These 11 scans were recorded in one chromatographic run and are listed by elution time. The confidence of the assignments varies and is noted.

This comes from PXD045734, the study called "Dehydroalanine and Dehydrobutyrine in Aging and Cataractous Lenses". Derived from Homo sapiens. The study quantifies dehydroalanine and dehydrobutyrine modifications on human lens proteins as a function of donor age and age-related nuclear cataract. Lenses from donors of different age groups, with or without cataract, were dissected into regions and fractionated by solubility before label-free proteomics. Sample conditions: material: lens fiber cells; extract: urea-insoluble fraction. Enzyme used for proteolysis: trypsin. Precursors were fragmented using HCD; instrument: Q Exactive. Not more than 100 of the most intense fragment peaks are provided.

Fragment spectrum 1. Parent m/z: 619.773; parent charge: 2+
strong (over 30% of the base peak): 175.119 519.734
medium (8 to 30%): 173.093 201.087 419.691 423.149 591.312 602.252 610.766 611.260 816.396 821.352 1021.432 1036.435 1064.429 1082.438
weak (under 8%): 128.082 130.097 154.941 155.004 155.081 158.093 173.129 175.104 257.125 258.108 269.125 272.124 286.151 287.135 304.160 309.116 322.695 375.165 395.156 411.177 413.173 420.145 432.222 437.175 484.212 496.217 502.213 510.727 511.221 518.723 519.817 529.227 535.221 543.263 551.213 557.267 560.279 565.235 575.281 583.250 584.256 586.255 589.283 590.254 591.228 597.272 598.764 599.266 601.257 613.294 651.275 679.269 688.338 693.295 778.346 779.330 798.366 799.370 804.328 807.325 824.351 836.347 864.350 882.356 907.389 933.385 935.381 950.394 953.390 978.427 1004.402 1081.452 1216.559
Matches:
* AEAEQQQQER plus a sodium ion in place of a proton (+21.982 Da), site not determined: good, 90%
Matched peaks:
ion	m/z
y1	175.119
y2	304.160
y3	432.222
y4	560.279
y5	688.338
y6	816.396
y7^2+	484.212
y8^2+	519.734
y9^2+	584.256
b2	201.087
b3	272.124
b4	423.149
b5	551.213
b6	679.269
b7	807.325
b8	935.381
b9	1064.429
y1-NH3	158.093
y2-H2O	286.151
y2-NH3	287.135
y6-NH3	799.370
y7-NH3	950.394
y8-NH3	1021.432
y8-H2O^2+	510.727
y8-NH3^2+	511.221
a2	173.093
a4	395.156
a6	651.275
a7	779.330
a8	907.389
a9	1036.435
parent-H2O^2+	610.766
parent-NH3^2+	611.260
internal QQ	257.125
internal QE	258.108

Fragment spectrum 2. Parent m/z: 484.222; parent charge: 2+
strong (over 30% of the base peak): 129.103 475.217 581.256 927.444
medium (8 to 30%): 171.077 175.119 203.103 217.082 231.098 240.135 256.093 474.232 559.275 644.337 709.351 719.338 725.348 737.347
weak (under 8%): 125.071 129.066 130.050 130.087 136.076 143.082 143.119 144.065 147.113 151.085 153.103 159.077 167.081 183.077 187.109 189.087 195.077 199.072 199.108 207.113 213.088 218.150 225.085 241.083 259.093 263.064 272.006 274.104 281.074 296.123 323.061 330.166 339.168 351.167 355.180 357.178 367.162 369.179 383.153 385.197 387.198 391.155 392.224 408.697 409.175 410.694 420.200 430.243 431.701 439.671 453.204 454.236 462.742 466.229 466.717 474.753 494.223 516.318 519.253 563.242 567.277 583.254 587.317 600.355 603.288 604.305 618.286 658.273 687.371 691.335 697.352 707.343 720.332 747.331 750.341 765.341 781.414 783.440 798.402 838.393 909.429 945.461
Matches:
* EEAAE(+57.02)YAK: tentative, 60%
Matched peaks:
ion	m/z
y1	147.113
y2	218.150
y4	567.277
y6	709.351
y6^2+	355.180
y7	838.393
b2	259.093
y1-H2O	129.103
y1-NH3	130.087
y6-H2O	691.335
y7-H2O^2+	410.694
b2-H2O	241.083
b4-H2O	383.153
a2	231.098
parent-H2O^2+	475.217
immonium Y	136.076

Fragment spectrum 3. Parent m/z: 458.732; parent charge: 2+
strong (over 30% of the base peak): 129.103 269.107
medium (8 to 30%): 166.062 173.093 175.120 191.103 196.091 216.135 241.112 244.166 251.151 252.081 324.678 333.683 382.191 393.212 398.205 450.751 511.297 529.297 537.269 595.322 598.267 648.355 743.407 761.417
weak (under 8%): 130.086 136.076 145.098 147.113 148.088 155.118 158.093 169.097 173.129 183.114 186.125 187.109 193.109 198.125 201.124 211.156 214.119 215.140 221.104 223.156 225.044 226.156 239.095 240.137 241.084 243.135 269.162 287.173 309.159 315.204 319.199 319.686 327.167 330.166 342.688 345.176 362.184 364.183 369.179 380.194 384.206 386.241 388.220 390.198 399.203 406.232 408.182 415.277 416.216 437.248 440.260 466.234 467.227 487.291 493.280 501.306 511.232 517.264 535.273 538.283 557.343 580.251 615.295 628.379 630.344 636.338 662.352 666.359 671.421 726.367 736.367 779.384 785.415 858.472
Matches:
* MHLESKAT: firm, 99%
Matched peaks:
ion	m/z
y2	191.103
y3	319.199
y4	406.232
y5	535.273
y6	648.355
y6^2+	324.678
y7	785.415
y7^2+	393.212
b2	269.107
b3	382.191
b4	511.232
b5	598.267
b6	726.367
b7^2+	399.203
y2-H2O	173.093
y4-H2O	388.220
y5-H2O	517.264
y6-H2O	630.344
y7-H2O^2+	384.206
b3-H2O	364.183
b5-H2O	580.251
b7-H2O	779.384
b7-H2O^2+	390.198
a2	241.112
internal SKA-H2O	269.162
internal SKA	287.173
internal ESK-H2O	327.167
internal LES	330.166
internal ESK	345.176
internal HLE-H2O	362.184
internal HLE	380.194
internal ESKA	416.216
internal HLES	467.227

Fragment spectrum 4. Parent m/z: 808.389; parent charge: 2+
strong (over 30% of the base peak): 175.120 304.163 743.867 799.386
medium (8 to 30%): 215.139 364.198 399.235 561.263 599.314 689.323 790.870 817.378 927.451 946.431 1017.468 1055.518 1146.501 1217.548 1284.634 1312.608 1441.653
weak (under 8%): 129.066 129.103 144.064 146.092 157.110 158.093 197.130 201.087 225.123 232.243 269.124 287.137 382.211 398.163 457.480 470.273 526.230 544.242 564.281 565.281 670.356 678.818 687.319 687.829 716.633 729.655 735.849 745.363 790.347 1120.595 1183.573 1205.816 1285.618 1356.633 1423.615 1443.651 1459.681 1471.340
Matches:
* EIRAEAEQQQQ(+0.98)ER: firm, 99%
Matched peaks:
ion	m/z
y1	175.120
y2	304.163
y4	561.263
y5	689.323
y6	817.378
y7	946.431
y8	1017.468
y9	1146.501
y10	1217.548
y11^2+	687.319
y12^2+	743.867
b3	399.235
b4	470.273
b5	599.314
b6	670.356
b7	799.386
b8	927.451
b9	1055.518
b10	1183.573
b11	1312.608
b12	1441.653
y1-H2O	157.110
y1-NH3	158.093
y2-NH3	287.137
y4-NH3	544.242
y11-NH3	1356.633
y11-NH3^2+	678.818
b2-H2O	225.123
b3-NH3	382.211
a2	215.139
internal AE	201.087

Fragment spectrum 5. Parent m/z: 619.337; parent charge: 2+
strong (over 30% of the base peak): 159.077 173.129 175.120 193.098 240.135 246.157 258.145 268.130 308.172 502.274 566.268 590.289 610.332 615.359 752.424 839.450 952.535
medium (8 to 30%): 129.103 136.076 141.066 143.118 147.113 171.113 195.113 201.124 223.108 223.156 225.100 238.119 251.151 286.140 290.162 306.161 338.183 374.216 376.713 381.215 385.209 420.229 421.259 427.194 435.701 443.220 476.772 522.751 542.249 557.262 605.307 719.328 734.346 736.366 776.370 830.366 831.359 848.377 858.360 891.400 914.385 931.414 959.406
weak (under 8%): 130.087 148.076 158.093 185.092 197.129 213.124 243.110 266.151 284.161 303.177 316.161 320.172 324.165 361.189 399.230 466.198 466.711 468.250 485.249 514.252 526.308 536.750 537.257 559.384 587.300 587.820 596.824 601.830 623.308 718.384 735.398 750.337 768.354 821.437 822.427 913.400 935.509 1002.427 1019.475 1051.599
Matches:
* (+57.02)-EVLSHLQAQR: tentative, 50%
* E(+57.02)VLSHLQAQR: tentative, 40%
The peaks do not settle the modification site.
Matched peaks, assuming the first:
ion	m/z
y1	175.120
y2	303.177
y3	374.216
y4	502.274
y5	615.359
y6	752.424
y6^2+	376.713
y7	839.450
y7^2+	420.229
y8	952.535
y8^2+	476.772
y9	1051.599
y9^2+	526.308
b2	286.140
b3	399.230
b8^2+	468.250
y1-NH3	158.093
y4-NH3	485.249
y6-NH3	735.398
y7-H2O	821.437
y7-NH3	822.427
b2-H2O	268.130
b3-H2O	381.215
b5-H2O	605.307
b6-H2O	718.384
a1	159.077
a2	258.145
parent-H2O^2+	610.332
internal LS-CO	173.129
internal LS	201.124
internal HL-CO	223.156
internal SH	225.100
internal HL	251.151
internal LSH-H2O	320.172
internal LSH	338.183

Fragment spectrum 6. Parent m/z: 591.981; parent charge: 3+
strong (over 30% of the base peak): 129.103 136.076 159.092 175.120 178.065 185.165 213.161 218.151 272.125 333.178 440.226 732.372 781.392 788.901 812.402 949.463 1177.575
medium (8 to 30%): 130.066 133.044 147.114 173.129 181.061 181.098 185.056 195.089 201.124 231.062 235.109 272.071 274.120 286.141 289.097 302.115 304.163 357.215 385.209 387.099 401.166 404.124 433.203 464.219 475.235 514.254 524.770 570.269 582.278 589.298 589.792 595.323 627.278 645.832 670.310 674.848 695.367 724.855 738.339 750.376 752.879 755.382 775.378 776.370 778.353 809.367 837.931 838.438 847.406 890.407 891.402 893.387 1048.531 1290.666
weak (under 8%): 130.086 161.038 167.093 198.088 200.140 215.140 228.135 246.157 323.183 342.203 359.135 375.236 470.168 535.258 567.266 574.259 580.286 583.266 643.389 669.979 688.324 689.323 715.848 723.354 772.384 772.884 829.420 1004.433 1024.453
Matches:
* VLGDVIEVHGKH(+57.02)EER: tentative, 60%
* VLGDVIEVHGK(+57.02)HEER: speculative, 10%
The peaks do not settle the modification site.
Matched peaks, assuming the first:
ion	m/z
y1	175.120
y2	304.163
y3	433.203
y5	755.382
y6	812.402
y7	949.463
y7^2+	475.235
y8	1048.531
y8^2+	524.770
y9	1177.575
y10	1290.666
y10^2+	645.832
y11^2+	695.367
y12^2+	752.879
y13^2+	781.392
y14^2+	837.931
b2	213.161
b4	385.209
y9-H2O^2+	580.286
y13-H2O^2+	772.384
y13-NH3^2+	772.884
y14-NH3^2+	829.420
a2	185.165
a4	357.215
internal GDV	272.125
internal LGD	286.141
internal HGK	323.183
internal VIE	342.203
y14^2+ M+1	838.438

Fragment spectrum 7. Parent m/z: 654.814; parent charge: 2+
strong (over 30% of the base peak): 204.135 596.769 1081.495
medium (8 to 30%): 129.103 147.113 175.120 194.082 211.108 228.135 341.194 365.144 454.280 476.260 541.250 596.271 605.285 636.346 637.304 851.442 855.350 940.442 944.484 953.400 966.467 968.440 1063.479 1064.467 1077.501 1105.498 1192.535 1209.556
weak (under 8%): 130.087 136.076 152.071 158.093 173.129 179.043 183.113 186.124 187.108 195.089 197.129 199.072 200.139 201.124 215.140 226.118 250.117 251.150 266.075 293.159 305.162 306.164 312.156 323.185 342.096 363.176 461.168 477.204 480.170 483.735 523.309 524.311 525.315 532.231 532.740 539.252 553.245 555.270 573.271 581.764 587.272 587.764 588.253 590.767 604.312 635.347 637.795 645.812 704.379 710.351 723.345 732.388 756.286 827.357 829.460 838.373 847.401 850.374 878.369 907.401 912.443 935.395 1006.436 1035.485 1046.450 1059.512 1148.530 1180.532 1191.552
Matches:
* VQDDFVEIHGK, carrying a sodium ion in place of a proton (+21.982 Da) at an undetermined site: good, 90%
Matched peaks:
ion	m/z
y1	147.113
y2	204.135
y3	341.194
y4	454.280
y7	829.460
y8	944.484
y9	1081.495
y9^2+	541.250
y10	1209.556
y10^2+	605.285
b2	228.135
b3	365.144
b4	480.170
b7	855.350
b8	968.440
b9	1105.498
b9^2+	553.245
b10^2+	581.764
y1-H2O	129.103
y1-NH3	130.087
y2-H2O	186.124
y2-NH3	187.108
y3-H2O	323.185
y9-H2O	1063.479
y9-NH3	1064.467
y9-NH3^2+	532.740
y10-H2O	1191.552
y10-NH3	1192.535
y10-H2O^2+	596.271
y10-NH3^2+	596.769
b2-NH3	211.108
a2	200.139
a7	827.357
a8	940.442
a9	1077.501
parent-H2O^2+	645.812
internal HG	195.089
internal IH	251.150
internal QD(+21.98)	266.075

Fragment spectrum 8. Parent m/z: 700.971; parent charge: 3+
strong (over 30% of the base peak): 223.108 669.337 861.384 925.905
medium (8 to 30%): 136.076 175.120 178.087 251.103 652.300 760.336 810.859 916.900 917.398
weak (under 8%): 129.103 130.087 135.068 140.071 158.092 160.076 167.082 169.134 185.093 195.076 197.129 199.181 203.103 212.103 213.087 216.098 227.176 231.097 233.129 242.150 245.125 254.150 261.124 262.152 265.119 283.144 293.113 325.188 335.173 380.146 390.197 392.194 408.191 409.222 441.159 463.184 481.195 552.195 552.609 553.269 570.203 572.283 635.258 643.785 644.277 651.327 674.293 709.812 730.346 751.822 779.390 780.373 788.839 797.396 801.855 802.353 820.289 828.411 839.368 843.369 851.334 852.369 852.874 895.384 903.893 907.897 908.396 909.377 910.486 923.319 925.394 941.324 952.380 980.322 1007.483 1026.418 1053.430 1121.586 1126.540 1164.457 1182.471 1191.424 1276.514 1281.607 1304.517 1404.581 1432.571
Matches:
* SYETTTDC(+57.02)PNLQPYFSR with a sodium ion in place of a proton (+21.982 Da) (unlocalised): good, 90%
Matched peaks:
ion	m/z
y1	175.120
y2	262.152
y3	409.222
y4	572.283
y5	669.337
y5^2+	335.173
y6	797.396
y7	910.486
y9	1121.586
y10	1281.607
y11^2+	709.812
y12^2+	760.336
y13^2+	810.859
y14^2+	861.384
y15^2+	925.905
b2	251.103
b3	380.146
b4	481.195
b8	980.322
b10	1191.424
b11	1304.517
b12	1432.571
y1-NH3	158.092
y2-NH3	245.125
y3-NH3	392.194
y5-H2O	651.327
y6-H2O	779.390
y6-NH3	780.373
y6-H2O^2+	390.197
y12-NH3^2+	751.822
y13-H2O^2+	801.855
y13-NH3^2+	802.353
y14-NH3^2+	852.874
y15-H2O^2+	916.900
y15-NH3^2+	917.398
b4-H2O	463.184
a2	223.108
a11	1276.514
a12	1404.581
internal TT-H2O	185.093
internal TT	203.103
internal PN	212.103
internal ET-H2O	213.087
internal ET	231.097
internal PY-CO	233.129
internal LQ	242.150
internal PY	261.124
internal YE-CO	265.119
internal YE	293.113
internal PNL	325.188
internal PYF	408.191
internal TTTD(+21.98)	441.159
immonium Y	136.076

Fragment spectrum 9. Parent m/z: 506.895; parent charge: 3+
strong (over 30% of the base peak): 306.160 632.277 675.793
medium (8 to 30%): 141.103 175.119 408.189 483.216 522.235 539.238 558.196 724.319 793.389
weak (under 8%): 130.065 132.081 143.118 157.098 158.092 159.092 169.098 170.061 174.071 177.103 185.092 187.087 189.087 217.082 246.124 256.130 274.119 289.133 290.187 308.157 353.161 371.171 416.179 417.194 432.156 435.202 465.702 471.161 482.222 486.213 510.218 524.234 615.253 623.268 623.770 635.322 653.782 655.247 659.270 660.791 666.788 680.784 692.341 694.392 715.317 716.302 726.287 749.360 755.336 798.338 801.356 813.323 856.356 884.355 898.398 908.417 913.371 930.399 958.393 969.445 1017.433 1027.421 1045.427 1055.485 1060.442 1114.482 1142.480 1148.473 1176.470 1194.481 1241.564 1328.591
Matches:
* APSWFDTGLSEMR + a sodium ion in place of a proton (+21.982 Da) (site open): good, 90%
Matched peaks:
ion	m/z
y1	175.119
y2	306.160
y3	435.202
y4	522.235
y5	635.322
y6	692.341
y7	793.389
y8	930.399
y8^2+	465.702
y9^2+	539.238
y10^2+	632.277
y11^2+	675.793
y12^2+	724.319
y12^3+	483.216
b2	169.098
b3	256.130
b6	726.287
b8	884.355
y1-NH3	158.092
y2-NH3	289.133
y3-H2O	417.194
y8-NH3	913.371
y9-NH3	1060.442
y10-H2O^2+	623.268
y11-H2O^2+	666.788
y12-H2O^2+	715.317
a2	141.103
a8	856.356
internal PS-CO	157.098
internal PS	185.092
internal SE-CO	189.087
internal SE	217.082
internal SW-CO	246.124
internal SW	274.119
internal PSW-H2O	353.161
internal PSW	371.171
internal WFD(+21.98)	471.161
internal SWFD(+21.98)	558.196
internal PSWFD(+21.98)	655.247
immonium W	159.092
y10-H2O^2+ M+1	623.770

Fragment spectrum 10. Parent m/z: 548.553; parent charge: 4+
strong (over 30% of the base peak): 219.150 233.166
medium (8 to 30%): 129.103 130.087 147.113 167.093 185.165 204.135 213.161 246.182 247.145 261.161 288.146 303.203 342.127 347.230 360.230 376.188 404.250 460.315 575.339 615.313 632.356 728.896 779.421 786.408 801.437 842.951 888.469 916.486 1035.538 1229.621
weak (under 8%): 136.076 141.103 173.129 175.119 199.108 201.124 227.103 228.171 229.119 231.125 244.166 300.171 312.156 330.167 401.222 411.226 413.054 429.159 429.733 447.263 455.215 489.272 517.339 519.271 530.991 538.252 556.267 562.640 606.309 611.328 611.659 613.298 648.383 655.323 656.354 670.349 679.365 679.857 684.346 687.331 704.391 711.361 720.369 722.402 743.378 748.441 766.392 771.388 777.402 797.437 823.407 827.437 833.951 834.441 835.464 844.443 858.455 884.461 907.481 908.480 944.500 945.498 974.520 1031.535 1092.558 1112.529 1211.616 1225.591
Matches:
* FVIFLDVKH(+57.02)FSPEDLTVK: fair, 75%
Matched peaks:
ion	m/z
y1	147.113
y2	246.182
y3	347.230
y4	460.315
y5	575.339
y6	704.391
y7	801.437
y7^2+	401.222
y8	888.469
y9	1035.538
y10	1229.621
y10^2+	615.313
y11^2+	679.365
y12^2+	728.896
y13^2+	786.408
y14^2+	842.951
y15^2+	916.486
y15^3+	611.328
b2	247.145
b3	360.230
y1-H2O	129.103
y1-NH3	130.087
y2-H2O	228.171
y10-H2O	1211.616
y10-H2O^2+	606.309
y13-H2O^2+	777.402
y14-H2O^2+	833.951
y14-NH3^2+	834.441
y15-H2O^2+	907.481
a2	219.150
internal TV-CO	173.129
internal VI-CO	185.165
internal PE-CO	199.108
internal TV	201.124
internal VI	213.161
internal PE	227.103
internal LD	229.119
internal IF-CO	233.166
internal IF	261.161
internal DLT-H2O	312.156
internal DLT	330.167
internal FLD	376.188
internal PEDL	455.215
internal IFLD	489.272
internal PEDLT	556.267
y15^3+ M+1	611.659

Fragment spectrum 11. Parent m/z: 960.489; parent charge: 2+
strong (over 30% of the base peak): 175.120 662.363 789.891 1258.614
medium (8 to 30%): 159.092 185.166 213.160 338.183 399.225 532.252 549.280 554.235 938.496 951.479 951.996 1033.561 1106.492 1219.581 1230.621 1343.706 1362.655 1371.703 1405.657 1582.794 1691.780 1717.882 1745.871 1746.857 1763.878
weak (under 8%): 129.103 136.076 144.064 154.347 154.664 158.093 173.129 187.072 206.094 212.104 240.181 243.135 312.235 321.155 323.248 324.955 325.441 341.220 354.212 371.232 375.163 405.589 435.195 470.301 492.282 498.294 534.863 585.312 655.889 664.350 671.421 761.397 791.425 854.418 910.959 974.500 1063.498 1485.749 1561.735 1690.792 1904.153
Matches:
* VLEGVWIFYELPNYR with a sodium ion in place of a proton (+21.982 Da); the site is not settled: good, 90%
Matched peaks:
ion	m/z
y1	175.120
y2	338.183
y4	549.280
y5	662.363
y12^2+	789.891
y13^2+	854.418
y14^2+	910.959
b2	213.160
b4	399.225
b5	498.294
b10	1258.614
b11	1371.703
b13	1582.794
b14	1745.871
y1-NH3	158.093
y2-NH3	321.155
y4-NH3	532.252
y8-NH3	1106.492
y9-NH3	1219.581
y10-NH3	1405.657
y13-NH3	1690.792
a2	185.166
a4	371.232
a5	470.301
a10	1230.621
a11	1343.706
parent-H2O^2+	951.479
internal EG	187.072
internal PN	212.104
internal LE	243.135
immonium Y	136.076
immonium W	159.092